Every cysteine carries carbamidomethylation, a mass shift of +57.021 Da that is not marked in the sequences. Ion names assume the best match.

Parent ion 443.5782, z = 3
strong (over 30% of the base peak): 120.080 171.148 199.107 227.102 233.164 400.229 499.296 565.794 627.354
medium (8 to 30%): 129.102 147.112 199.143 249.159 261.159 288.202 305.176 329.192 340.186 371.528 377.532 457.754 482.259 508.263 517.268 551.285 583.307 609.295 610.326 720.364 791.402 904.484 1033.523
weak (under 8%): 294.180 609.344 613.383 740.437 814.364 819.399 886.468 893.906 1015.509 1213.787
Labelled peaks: y1 +K at 147.112; y2 +F at 294.180; y4 +ST at 482.259; y5 +T at 583.307; y6 +H at 720.364; y7 +A at 791.402; y8 +L at 904.484; y9 +E at 1033.523; y9++ at 517.268; y10++ +P at 565.794; y10+++ at 377.532; b2 +VV at 199.143; y1-H2O at 129.102; y8-H2O at 886.468; y9-H2O at 1015.509; y9-H2O++ at 508.263; a2 at 171.148; internal PEL at 340.186; imm(F) at 120.080
Best match: VVPELAHTSTFK
Assignment confidence: high, 99%
Modifications: none
Chemical formula: C61H97N15O18
Intensity explained: 46%
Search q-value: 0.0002
Observed mass: 1327.713 Da
Order taken from the database: S9-T10
Probable co-eluting peptide: FIQVAGPR, 2+, precursor 444.26. Ions: b2 at 261.159; y3 at 329.192; y4 at 400.229; y5 at 499.296; y6 at 627.354; y7 at 740.437

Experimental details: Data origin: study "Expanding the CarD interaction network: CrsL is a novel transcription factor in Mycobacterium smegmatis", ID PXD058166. Material from Mycolicibacterium smegmatis was analysed. Sample conditions: material: cells; genotype: CarD-FLAG; treatment: anhydrotetracycline induction; dose: 1 ng/mL anhydrotetracycline; time: stationary phase (24 h); medium: Middlebrook 7H9 with 0.2% glycerol and 0.05% Tween 80; extract: anti-FLAG immunoprecipitation eluate. Proteins were digested with trypsin. MS/MS on Orbitrap Fusion Lumos, fragmentation by HCD.